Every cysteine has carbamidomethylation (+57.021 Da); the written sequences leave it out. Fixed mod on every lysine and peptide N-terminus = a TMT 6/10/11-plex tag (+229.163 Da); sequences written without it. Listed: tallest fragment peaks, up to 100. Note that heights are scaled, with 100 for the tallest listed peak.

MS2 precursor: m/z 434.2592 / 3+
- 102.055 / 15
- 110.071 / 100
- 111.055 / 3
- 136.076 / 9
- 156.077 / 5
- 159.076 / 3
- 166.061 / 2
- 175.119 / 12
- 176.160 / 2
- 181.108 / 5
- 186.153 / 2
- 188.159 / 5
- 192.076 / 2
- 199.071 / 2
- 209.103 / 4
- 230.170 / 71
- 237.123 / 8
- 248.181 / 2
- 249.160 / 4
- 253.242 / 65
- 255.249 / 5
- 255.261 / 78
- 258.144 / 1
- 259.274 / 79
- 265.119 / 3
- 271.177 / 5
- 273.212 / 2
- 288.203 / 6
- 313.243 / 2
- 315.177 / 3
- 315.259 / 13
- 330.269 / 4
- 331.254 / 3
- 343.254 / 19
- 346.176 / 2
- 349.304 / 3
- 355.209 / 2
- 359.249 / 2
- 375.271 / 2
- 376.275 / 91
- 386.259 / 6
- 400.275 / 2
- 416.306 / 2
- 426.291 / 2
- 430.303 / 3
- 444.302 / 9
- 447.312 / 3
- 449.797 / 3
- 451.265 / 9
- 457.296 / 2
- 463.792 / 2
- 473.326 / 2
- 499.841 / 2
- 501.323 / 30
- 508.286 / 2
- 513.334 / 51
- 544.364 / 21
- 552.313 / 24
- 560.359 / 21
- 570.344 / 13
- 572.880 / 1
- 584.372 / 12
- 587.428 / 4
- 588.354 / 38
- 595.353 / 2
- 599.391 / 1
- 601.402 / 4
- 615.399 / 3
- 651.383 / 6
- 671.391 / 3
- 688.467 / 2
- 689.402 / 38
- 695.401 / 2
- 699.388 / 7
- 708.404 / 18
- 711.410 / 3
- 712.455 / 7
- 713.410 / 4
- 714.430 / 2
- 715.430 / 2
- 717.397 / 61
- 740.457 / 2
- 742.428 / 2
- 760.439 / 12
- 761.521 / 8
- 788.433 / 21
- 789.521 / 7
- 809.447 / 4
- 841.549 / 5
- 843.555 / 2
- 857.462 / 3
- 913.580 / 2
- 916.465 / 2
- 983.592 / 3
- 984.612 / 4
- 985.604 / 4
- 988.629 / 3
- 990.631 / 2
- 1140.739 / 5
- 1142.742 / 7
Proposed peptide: LTGSEAHK
Confidence in the match: 0.99
Alternatives: nothing close
PTMs: only the fixed ones | Elemental formula: C51[13C]8H99N13[15N]2O17 | Calculated mass: 1299.7552 Da | Precursor error: +0.4 ppm | Backbone bonds with an ion: 7 of 7 | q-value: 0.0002 | Taxon: Mytilus galloprovincialis | Residues the ladder does not order: none
Fragment assignments: 102.055 is immonium E, 110.071 is immonium H, 159.076 is TG internal, 181.108 is AH-CO internal, 209.103 is AH internal, 230.170 is intact tag, 315.259 is a1, 343.254 is b1, 359.249 is y1-NH3, 376.275 is y1, 416.306 is a2, 426.291 is b2-H2O, 444.302 is b2, 473.326 is a3, 501.323 is b3, 513.334 is y2, 560.359 is a4, 570.344 is b4-H2O, 584.372 is y3, 588.354 is b4, 689.402 is a5, 695.401 is y4-H2O, 699.388 is b5-H2O, 713.410 is y4, 717.397 is b5, 760.439 is a6, 788.433 is b6, 857.462 is y6

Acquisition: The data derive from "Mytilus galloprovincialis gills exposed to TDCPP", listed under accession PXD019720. This one is from Mytilus galloprovincialis. The sample: run type: fraction series; material: gills; mixed conditions: control, solvent control (acetone) and TDCPP 10 µg/L at 7 and 28 days; extract: high pH reversed-phase peptide fraction; fraction: fraction 7. Proteolysis was carried out with trypsin. MS instrument: LTQ Orbitrap Elite.